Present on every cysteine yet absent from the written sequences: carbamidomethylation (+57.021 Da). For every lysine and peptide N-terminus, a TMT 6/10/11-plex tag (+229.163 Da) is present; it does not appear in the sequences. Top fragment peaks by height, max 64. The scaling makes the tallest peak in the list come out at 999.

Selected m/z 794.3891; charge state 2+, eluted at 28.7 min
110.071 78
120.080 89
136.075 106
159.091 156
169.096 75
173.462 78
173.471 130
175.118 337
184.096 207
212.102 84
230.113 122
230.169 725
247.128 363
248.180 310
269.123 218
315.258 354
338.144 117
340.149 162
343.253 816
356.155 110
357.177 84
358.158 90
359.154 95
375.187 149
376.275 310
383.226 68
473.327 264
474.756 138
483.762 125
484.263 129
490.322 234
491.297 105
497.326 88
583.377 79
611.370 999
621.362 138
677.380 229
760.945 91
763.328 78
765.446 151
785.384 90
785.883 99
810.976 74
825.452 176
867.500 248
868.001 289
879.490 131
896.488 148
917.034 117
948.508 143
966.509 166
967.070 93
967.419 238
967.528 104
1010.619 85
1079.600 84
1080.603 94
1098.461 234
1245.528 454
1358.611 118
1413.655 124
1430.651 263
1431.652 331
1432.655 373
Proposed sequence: LFMGFASGNSGDR (prob. 99%)
Chemical formula: C66[13C]4H107N18[15N]O21S; Precursor mass error: -4.9 ppm; Intensity explained: 35%; Bond coverage: 6 of 12; Protein match: P68 RBP/TagC-like beta-propeller domain-containing protein (CTHT_0065190, G0SG64); Protein's organism: Chaetomium thermophilum; Observed mass: 1586.764 Da; Order not fixed by the main ion series: G4-F5, S7-D12
Interpreted peaks: 175.118 -> y1; 763.328 -> y8; 967.419 -> y10; 1098.461 -> y11; 1245.528 -> y12; 343.253 -> b1; 490.322 -> b2; 621.362 -> b3; 825.452 -> b5; 896.488 -> b6; 1413.655 -> b12; 315.258 -> a1; 785.384 -> precursor-H2O^2+; 785.883 -> precursor-NH3^2+; 120.080 -> immonium F; 230.169 -> tag ion

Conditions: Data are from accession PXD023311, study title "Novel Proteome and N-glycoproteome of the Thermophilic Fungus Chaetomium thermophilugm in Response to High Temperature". Sample organism: Thermochaetoides thermophila. Conditions of this sample: strain: CGMCC 3.17990; material: mycelium; medium: CCM medium; time: 3 days growth; temperature: 30, 50 and 55 °C mixed in one TMT set; fraction: 7. Cleavage enzyme: trypsin. Fragment spectra were generated by HCD and measured on Q Exactive Plus.